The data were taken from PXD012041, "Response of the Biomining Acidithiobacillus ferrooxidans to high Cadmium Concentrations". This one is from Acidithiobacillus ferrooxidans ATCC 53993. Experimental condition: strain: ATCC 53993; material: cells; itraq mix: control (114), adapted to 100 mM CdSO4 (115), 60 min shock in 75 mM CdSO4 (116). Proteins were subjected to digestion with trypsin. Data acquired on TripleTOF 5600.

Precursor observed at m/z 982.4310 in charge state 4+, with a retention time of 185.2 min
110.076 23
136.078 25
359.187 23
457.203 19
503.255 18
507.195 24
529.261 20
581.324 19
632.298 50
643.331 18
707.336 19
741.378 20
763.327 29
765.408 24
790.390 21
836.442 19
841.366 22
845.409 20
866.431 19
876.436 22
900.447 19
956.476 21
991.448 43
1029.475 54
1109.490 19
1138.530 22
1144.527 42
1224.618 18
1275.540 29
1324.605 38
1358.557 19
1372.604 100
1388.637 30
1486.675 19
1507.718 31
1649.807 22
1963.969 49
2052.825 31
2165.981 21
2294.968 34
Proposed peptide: (itraq4)-ETQEMLDFC(mmts)AQHGIGSDIEM(ox)IPMDYINTAYER
Certainty: 90%
Chemical formula: C164[13C]3H256N41[15N]O57S5; Monoisotopic mass: 3925.7099 Da; Mass error: -3.8 ppm; Explained intensity: 43%; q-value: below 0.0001; Neutral mass: 3925.695 Da; Order not fixed by the main ion series: E1-Q3, C9-A10, Q11-D17, M20-I21, P22-M23, D24-Y25, I26-R32
What each peak is:
136.078	immonium Y
503.255	b3
632.298	b4
763.327	b5
866.431	y7
876.436	b6
991.448	b7
1138.530	b8
1144.527	y9
1358.557	b10
1372.604	y11
2052.825	b17
2165.981	b18
2294.968	b19